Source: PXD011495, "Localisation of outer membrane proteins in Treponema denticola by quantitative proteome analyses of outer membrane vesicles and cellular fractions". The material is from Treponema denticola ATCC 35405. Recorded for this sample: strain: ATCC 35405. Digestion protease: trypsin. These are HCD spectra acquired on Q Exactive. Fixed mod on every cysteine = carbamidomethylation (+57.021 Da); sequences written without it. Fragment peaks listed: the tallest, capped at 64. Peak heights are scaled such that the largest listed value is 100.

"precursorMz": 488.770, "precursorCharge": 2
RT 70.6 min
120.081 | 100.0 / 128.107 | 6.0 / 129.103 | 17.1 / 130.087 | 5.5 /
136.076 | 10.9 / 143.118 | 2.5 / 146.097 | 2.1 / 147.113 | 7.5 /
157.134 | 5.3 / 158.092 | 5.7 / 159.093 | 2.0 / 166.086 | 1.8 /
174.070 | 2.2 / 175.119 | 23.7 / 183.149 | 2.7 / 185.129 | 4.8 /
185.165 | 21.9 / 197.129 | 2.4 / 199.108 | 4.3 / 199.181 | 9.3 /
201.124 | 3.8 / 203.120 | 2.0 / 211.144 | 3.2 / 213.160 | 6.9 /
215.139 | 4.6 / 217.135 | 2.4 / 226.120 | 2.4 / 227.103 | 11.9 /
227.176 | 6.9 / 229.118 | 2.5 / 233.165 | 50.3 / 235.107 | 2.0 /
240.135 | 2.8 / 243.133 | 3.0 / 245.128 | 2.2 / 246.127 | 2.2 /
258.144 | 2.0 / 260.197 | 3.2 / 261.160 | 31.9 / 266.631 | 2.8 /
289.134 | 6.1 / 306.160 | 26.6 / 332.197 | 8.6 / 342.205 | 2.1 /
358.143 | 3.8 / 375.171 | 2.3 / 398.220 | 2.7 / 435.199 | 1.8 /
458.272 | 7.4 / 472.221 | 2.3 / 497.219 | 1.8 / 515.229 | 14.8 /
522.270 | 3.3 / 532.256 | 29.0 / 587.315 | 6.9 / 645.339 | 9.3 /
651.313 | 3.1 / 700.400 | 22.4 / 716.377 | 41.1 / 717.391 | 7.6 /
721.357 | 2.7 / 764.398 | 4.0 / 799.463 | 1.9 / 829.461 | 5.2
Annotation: 175.119 y(1) +R, 306.160 y(2) +M, 435.199 y(3) +E, 532.256 y(4) +P, 266.631 y(4)^2, 645.339 y(5) +L, 716.377 y(6) +A, 829.461 y(7) +L, 261.160 b(2) +FL, 332.197 b(3) +A, 158.092 y(1)-NH3, 289.134 y(2)-NH3, 515.229 y(4)-NH3, 233.165 a(2), 157.134 int LA-CO, 183.149 int LP-CO, 185.129 int LA, 199.108 int PE-CO, 211.144 int LP, 227.103 int PE, 358.143 int PEM, 120.081 imm(F)
Putative IDs:
  FLALPEMR - 99%
Elemental formula: C45H73N11O11S
Calculated mass: 975.5212 Da
Matched intensity: 65%
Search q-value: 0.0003
Protein match: Orotate phosphoribosyltransferase (pyrE, Q73NZ9)
Protein positions: 54-61
Precursor neutral mass: 975.525 Da